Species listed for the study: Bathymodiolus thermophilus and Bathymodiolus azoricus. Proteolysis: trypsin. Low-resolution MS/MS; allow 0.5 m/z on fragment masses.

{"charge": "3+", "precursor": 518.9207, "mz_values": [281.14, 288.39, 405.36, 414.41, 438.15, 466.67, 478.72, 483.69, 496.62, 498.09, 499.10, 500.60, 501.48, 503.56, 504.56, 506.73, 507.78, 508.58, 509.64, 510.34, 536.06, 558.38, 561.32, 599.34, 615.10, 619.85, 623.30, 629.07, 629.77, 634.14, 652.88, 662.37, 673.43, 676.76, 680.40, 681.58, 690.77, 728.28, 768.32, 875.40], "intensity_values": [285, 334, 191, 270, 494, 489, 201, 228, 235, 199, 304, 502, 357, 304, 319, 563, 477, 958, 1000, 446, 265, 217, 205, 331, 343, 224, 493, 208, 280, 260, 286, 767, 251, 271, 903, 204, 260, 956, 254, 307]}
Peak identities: {"y2 +IR": 288.39, "y5 +DGY": 623.30, "y6 +G": 680.40, "y7²⁺ +F": 414.41, "y8²⁺ +E": 478.72, "b6": 599.34, "b7 +E": 728.28, "b8 +F": 875.40, "b8²⁺": 438.15, "b9²⁺ +G": 466.67, "b13²⁺": 690.77, "y7-H2O²⁺": 405.36, "y6+i": 681.58}
Peptide call: LADIADEFGDGYIR (0.99)
Modified residues: none
Formula: C69H103N17O24
Share of listed intensity explained: 35%
Backbone bonds with an ion: 6 of 13
Order not fixed by the main ion series: L1-D6, D10-Y12